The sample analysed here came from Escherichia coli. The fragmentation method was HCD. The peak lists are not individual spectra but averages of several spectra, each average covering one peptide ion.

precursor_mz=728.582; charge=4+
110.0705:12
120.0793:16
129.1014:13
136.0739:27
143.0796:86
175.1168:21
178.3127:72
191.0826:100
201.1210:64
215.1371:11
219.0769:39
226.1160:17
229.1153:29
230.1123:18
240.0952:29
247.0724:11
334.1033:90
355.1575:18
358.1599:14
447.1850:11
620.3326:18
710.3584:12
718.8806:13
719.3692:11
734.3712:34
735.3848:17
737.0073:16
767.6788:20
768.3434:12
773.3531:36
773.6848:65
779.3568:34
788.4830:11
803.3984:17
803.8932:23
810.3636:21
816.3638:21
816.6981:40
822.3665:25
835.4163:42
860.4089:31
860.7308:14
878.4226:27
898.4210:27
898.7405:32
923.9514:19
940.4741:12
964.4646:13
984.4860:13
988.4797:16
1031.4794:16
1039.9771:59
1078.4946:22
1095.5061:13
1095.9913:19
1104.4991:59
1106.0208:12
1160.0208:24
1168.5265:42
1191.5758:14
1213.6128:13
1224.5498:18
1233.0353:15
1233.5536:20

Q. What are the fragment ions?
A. 175.1168 y1, 620.3326 y5, 734.3712 y6, 835.4163 y7, 964.4646 y8, 1078.4946 y9, 1191.5758 y10, 803.3984 y13 2+, 923.9514 y15 2+, 988.4797 y16 2+, 1039.9771 y17 2+, 1104.4991 y18 2+, 1168.5265 y19 2+, 779.3568 y19 3+, 1233.0353 y20 2+, 822.3665 y20 3+, 219.0769 b2, 334.1033 b3, 447.1850 b4, 1031.4794 y17-NH3 2+, 1095.5061 y18-H2O 2+, 1095.9913 y18-NH3 2+, 1160.0208 y19-NH3 2+, 1224.5498 y20-NH3 2+, 191.0826 a2, 201.1210 internal DL-CO, 229.1153 internal DL, 247.0724 internal MD, 358.1599 internal DLE, 735.3848 y6 iso1, 803.8932 y13 2+ iso1, 1233.5536 y20 2+ iso1

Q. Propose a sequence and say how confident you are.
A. SMDLEQECEQLREELNETNSETKR, 0.99

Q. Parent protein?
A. DNA-directed RNA polymerase subunit beta' (rpoC, P0A8T7), residues 191 to 214.

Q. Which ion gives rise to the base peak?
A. Peak m/z 191.0826 -> a2: the first 2 residues (SM), charge 1+, minus CO.

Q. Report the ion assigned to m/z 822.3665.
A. m/z 822.3665 is y20 3+: the last 20 residues (EQECEQLREELNETNSETKR), charge 3+.